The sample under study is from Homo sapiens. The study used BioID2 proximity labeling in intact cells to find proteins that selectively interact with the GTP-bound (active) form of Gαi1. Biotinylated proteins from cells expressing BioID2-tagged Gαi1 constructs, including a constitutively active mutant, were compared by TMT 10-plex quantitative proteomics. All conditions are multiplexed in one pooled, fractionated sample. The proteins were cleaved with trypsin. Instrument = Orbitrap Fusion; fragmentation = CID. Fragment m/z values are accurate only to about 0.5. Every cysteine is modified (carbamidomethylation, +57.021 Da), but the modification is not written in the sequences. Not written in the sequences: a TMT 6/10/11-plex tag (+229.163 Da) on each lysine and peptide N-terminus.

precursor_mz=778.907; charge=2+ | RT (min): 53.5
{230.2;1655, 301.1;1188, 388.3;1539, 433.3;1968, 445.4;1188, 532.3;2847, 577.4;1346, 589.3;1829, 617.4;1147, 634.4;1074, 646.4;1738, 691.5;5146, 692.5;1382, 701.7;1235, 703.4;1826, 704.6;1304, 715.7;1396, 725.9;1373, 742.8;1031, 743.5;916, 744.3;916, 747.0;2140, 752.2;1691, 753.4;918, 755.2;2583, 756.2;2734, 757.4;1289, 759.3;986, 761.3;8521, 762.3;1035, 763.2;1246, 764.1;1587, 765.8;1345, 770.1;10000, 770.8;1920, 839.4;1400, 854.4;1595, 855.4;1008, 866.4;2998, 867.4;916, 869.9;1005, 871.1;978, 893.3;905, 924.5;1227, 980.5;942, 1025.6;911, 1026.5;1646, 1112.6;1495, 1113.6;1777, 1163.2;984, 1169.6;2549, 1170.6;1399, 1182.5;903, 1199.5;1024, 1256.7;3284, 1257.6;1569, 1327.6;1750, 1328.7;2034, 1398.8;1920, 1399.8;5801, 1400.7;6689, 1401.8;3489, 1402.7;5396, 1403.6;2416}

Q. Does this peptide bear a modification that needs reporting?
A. None.

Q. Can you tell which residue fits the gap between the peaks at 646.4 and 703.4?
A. Gap of 57.0 observed, consistent with residue mass 57.0 for glycine (G).

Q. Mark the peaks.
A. 433.3 y2+ +GK; 577.4 y4+ +GS; 634.4 y5+ +G; 691.5 y6+ +G; 854.4 y7+ +Y; 1025.6 y10+ +GGG; 1112.6 y11+ +S; 1169.6 y12+ +G; 1256.7 y13+ +S; 301.1 b1+ +A; 388.3 b2+ +S; 445.4 b3+ +G; 532.3 b4+ +S; 589.3 b5+ +G; 646.4 b6+ +G; 703.4 b7+ +G; 866.4 b8+ +Y; 980.5 b10+ +GG; 617.4 y5-NH3+; 770.1 precursor-H2O++; 692.5 y6+ M+1; 855.4 y7+ M+1; 867.4 b8+ M+1; 1170.6 y12+ M+1; 1257.6 y13+ M+1

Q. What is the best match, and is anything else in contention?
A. ASGSGGGYGGGSGK
Match confidence: very strong

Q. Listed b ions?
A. b1, b2, b3, b4, b5, b6, b7, b8 and b10.